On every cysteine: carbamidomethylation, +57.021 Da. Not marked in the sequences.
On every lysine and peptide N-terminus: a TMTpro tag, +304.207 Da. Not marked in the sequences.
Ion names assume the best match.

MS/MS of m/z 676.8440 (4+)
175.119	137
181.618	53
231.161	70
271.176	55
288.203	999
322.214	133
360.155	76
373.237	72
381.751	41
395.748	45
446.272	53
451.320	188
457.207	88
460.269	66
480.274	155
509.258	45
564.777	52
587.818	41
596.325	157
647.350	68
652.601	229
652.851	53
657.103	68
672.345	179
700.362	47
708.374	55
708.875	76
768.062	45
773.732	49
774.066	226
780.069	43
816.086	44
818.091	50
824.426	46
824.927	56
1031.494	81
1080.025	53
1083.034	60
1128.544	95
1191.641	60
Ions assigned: y1 at 175.119; y2 at 288.203; y5 at 647.350; y8++ at 480.274; y12++ at 708.374; b1++ at 231.161; b5++ at 509.258; y2-NH3 at 271.176; b3-H3PO4++ at 322.214; b4-H3PO4++ at 395.748; b5-H3PO4++ at 460.269; b8-H3PO4 at 1191.641; b8-H3PO4++ at 596.325; b12-H3PO4++ at 824.426; precursor-H2O++++ at 672.345; internal PFD at 360.155; internal PPFD at 457.207; y12++ M+1 at 708.875; b12-H3PO4++ M+1 at 824.927
Likeliest peptide: RLS(+79.97)FEASNPPFDVGRPFDLR
Confidence: 99%
Modifications: phosphorylation on S3
Calculated mass: 2703.3495 Da
Precursor mass error: -1.0 ppm
Matched intensity: 61%
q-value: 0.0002
Source protein: Transmembrane protein 131 (TMEM131, Q92545)
Position in protein: 1153-1172
Organism: Homo sapiens
Measured neutral mass: 2703.347 Da
Order not fixed by the main ion series: L2-E5, A6-N8, P9-D12, V13-R15, P16-D18

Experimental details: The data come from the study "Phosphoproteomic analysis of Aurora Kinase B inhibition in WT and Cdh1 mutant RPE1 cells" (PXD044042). The sample was prepared from Homo sapiens. The sample: strain: RPE1; material: cells; tmt mix: wild type and Cdh1 mutant, barasertib and untreated. Protein cleavage by trypsin. Spectra from Orbitrap Eclipse, fragmentation method HCD.